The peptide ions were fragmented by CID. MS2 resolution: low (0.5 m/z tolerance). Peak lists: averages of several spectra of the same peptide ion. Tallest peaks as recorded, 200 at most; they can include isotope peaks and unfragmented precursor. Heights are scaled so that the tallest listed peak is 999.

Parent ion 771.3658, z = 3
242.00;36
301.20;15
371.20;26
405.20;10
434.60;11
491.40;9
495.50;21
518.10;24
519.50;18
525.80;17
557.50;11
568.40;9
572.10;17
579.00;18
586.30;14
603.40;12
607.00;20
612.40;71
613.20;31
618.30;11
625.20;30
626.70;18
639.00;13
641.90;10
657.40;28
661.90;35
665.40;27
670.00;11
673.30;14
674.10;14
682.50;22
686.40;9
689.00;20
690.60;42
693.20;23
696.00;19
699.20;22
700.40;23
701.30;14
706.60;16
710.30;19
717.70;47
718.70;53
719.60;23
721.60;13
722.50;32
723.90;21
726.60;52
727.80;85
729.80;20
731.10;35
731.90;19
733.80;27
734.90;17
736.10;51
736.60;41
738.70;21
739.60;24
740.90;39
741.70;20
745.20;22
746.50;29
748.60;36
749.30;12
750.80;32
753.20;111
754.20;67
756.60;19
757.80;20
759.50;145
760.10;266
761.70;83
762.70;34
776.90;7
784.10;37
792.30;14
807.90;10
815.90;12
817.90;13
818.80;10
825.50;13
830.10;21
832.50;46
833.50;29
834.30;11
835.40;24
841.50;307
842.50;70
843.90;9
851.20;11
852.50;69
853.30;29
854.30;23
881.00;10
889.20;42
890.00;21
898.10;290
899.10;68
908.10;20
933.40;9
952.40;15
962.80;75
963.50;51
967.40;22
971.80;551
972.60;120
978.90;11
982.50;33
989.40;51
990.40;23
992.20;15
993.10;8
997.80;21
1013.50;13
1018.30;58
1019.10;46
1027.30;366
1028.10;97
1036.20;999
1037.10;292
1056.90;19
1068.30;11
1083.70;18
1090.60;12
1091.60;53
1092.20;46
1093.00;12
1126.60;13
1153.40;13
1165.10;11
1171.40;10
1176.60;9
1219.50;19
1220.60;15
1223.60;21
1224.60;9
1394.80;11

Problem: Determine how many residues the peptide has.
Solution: Residue count: 19.

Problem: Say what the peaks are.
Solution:
ion	m/z
y7	852.50
y8 +H	989.40
y10 +AY	1223.60
y10^2	612.40
y11^2 +V	661.90
y13^2 +DE	784.10
y14^2 +D	841.50
y15^2 +L	898.10
y16^2 +F	971.80
y17^2 +E	1036.20
b2 +LQ	242.00
b3 +E	371.20
b6 +FLD	746.50
y18-H2O^3	727.80
y10 13C	1224.60

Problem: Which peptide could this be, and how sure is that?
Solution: LQEFLDDEVAYHPEENVHK, very strong, 99%

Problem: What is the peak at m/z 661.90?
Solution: You are looking at y11^2 at m/z 661.90, which corresponds to the last 11 residues (VAYHPEENVHK), charge 2+.

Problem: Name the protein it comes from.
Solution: Protein arginine N-methyltransferase skb1 (skb1, P78963), residues 50 to 68.

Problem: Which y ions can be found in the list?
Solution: y7, y8, y10, y11, y13, y14, y15, y16 and y17.